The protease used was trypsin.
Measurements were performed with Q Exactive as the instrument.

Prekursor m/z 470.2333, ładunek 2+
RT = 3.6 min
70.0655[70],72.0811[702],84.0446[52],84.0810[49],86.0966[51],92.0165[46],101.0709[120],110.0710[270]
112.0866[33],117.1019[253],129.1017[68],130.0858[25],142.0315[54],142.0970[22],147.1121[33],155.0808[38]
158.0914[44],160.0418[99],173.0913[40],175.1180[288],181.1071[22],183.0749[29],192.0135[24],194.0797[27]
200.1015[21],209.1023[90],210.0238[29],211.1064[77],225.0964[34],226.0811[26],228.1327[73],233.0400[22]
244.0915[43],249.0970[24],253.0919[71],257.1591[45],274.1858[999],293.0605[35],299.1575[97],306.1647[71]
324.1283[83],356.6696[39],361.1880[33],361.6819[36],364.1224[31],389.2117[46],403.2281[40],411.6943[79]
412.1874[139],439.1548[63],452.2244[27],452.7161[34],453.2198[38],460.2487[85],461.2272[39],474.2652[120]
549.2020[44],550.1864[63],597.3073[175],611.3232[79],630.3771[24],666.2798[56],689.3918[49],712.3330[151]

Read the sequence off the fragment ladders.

Converting the precursor at m/z 470.2333 (2+) to neutral mass gives 938.452 Da.

Here is the y series, read from the C-terminus and starting from water plus a proton (19.018):
y1 175.1180: +156.1002 = R
y2 274.1858: +99.0678 = V
y3 389.2117: +115.0259 = D
y4 460.2487: +71.0370 = A
y5 597.3073: +137.0586 = H
y6 712.3330: +115.0257 = D
Interval from the last y ion to the full peptide (MH+): 227.13 = maybe A + R, or L/I + N, or Q + V; order not shown

Starting from a proton (1.007), the b series reads from the N-terminus:
b2 228.1327: +227.1254 = maybe A + R, or L/I + N, or Q + V; order not shown
b ion 666.2798: +438.1471 = a gap, not read here
From the final b ion to the full peptide (MH+, water subtracted): 255.17 = maybe R + V; order not shown

These singly charged ions give only part of the sequence: [227.1254]DHADVR.

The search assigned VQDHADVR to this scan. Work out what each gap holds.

The gap of 227.1254 is VQ, calculated 227.127.
Peptide mass: 938.457 Da (calculated).

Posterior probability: 99%
Fragment ions: {"y1": 175.12, "y2": 274.19, "y3": 389.21, "y4": 460.25, "y5": 597.31, "y5++": 299.16, "y6": 712.33, "y6++": 356.67, "b2": 228.13, "b6": 666.28, "y1-NH3": 158.09, "y2-NH3": 257.16, "y7-H2O++": 411.69, "y7-NH3++": 412.19, "b2-NH3": 211.11, "parent-H2O++": 461.23, "int. HA-CO": 181.11, "int. HA": 209.10, "int. DH-CO": 225.10, "int. QD": 244.09, "int. DH": 253.09, "int. DHA": 324.13, "int. DHAD": 439.15, "imm. V": 72.08, "imm. Q-NH3": 84.04, "imm. Q": 101.07, "imm. H": 110.07, "imm. R-NH3": 112.09}